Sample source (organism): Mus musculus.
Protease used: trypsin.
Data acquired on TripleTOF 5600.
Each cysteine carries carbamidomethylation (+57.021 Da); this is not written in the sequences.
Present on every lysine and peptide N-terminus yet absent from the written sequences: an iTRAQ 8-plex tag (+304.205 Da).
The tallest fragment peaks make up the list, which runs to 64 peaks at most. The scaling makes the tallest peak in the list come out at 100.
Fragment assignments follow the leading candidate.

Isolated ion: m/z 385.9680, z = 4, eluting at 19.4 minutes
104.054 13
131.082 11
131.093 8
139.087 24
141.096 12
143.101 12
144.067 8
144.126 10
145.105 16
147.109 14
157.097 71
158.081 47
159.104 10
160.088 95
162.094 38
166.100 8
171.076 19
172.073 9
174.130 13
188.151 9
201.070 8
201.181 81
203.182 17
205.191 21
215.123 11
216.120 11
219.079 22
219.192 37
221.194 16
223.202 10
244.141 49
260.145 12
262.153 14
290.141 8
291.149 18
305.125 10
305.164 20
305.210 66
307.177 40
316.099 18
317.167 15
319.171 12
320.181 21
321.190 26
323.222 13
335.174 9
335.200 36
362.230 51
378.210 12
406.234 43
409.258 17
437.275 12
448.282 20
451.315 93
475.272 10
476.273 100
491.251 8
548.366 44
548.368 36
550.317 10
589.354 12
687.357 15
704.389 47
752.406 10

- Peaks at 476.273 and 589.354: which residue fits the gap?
  For a gap of 113.081, the match is leucine or isoleucine (L/I), with residue mass 113.084.

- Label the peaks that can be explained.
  [(104.054, "imm M"), (305.210, "cleaved tag"), (362.230, "b1"), (448.282, "a2"), (451.315, "y1"), (476.273, "b2"), (548.368, "y2"), (589.354, "b3"), (687.357, "b4-17"), (704.389, "b4")]

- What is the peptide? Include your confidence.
  GNLDMSAPK, firm

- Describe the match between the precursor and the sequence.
  Theoretical m/z 385.9708; mass error -7.2 ppm.